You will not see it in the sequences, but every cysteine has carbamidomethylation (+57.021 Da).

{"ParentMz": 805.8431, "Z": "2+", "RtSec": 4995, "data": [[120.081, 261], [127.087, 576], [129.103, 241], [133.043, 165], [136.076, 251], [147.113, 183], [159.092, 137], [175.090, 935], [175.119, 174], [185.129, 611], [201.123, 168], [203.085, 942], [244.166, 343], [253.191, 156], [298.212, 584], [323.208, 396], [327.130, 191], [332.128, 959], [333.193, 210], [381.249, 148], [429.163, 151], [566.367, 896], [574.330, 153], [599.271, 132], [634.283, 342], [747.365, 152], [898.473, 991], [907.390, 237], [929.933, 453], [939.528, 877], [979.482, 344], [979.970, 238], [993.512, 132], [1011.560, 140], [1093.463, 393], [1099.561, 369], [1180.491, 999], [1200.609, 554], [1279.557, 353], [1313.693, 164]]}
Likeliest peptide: AMEVSGECLGDEWK
Reliability: high
Molecular formula: C67H103N17O25S2 | Bond coverage: 9 of 13 | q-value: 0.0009 | Taxon: Nematostella vectensis | Neutral mass: 1609.672 Da | Residues the ladder does not order: A1-M2, G6-E7, G10-E12
Assigned peaks:
ion	m/z
y1-18	129.103
imm. C(cam)	133.043
y1	147.113
imm. W	159.092
a2	175.090
b2	203.085
b3	332.128
y2	333.193
y5	634.283
y6	747.365
y7	907.390
y9	1093.463
y10	1180.491
y11	1279.557

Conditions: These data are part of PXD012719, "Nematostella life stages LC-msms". Sampled organism(s): Nematostella vectensis. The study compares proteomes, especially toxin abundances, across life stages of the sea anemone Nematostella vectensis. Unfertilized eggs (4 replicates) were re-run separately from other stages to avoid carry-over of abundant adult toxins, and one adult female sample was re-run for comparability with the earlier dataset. Digestion was done with trypsin. Instrument: Q Exactive (fragmentation by HCD).